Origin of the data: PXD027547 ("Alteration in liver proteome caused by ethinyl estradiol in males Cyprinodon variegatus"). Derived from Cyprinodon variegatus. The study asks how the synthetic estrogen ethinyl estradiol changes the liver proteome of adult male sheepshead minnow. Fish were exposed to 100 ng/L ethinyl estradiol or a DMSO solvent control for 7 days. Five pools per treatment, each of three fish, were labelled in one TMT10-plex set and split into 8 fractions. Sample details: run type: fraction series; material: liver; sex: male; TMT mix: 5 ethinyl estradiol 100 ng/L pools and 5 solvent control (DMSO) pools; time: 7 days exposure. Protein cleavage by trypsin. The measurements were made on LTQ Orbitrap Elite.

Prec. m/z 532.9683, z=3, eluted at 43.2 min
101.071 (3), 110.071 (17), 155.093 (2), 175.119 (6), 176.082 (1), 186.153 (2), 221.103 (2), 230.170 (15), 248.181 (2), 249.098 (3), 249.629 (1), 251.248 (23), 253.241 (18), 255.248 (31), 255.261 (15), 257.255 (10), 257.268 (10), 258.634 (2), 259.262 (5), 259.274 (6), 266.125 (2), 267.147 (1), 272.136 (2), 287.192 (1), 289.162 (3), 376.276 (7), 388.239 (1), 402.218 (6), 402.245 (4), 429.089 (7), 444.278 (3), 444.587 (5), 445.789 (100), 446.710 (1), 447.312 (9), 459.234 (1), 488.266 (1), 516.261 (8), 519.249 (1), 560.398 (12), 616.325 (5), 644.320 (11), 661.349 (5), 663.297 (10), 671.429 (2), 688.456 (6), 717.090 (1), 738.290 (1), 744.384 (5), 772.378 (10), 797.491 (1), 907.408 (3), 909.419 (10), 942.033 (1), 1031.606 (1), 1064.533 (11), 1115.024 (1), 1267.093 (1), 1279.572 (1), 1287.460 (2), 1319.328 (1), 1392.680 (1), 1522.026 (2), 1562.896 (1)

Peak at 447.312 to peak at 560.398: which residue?
Taking the difference yields 113.086, in agreement with leucine or isoleucine (L/I), residue mass 113.084.

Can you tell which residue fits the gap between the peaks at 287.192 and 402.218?
Delta = 115.026; match: aspartate (D) (residue mass 115.027).

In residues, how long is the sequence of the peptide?
Residues: 10.

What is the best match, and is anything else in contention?
1. [+229.1629]-GDNQQHQLAK[+229.1629] | 99%

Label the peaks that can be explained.
y1 at 376.276 | y2 at 447.312 | y3 at 560.398 | y4 at 688.456 | b1 at 287.192 | b2 at 402.218 | b3 at 516.261 | b4 at 644.320 | b5 at 772.378 | b7²⁺ at 519.249 | y4-NH3 at 671.429 | b6-NH3²⁺ at 446.710 | a3 at 488.266 | a4 at 616.325 | a5 at 744.384 | Q immonium at 101.071 | H immonium at 110.071 | whole tag at 230.170

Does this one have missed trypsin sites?
Count: 0.

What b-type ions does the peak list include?
b1, b2, b3, b4, b5 and b7.